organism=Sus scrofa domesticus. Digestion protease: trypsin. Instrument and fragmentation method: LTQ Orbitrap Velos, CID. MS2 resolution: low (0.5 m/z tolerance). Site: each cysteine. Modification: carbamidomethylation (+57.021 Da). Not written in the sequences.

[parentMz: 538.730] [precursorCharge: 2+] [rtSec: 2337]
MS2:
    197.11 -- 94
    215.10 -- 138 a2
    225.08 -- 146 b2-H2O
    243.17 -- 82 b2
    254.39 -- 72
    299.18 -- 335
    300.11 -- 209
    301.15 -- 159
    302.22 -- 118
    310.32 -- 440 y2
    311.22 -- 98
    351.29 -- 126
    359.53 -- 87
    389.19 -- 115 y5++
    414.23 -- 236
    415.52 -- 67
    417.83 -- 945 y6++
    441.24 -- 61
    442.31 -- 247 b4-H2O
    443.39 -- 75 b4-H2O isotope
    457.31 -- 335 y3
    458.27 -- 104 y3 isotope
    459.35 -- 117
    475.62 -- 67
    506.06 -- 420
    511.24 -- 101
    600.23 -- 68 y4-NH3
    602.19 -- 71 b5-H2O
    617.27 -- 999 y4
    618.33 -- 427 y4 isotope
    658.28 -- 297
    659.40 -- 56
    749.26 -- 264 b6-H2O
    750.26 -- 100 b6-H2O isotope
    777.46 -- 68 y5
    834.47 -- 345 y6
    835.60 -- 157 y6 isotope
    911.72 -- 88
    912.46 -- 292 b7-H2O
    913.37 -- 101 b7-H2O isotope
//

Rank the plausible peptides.
ELGCCFYK
Estimated probability: 0.99
Next best: none close

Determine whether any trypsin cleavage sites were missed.
None were missed.

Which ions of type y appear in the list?
y2, y3, y4, y5 and y6.

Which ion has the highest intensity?
Identity of m/z 617.27: y4 - the last 4 residues (CFYK), charge 1+.

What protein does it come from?
Rho guanine nucleotide exchange factor 7 isoform e (A0A480W894), residues 815 to 822; number of other genes with the same peptide: 4.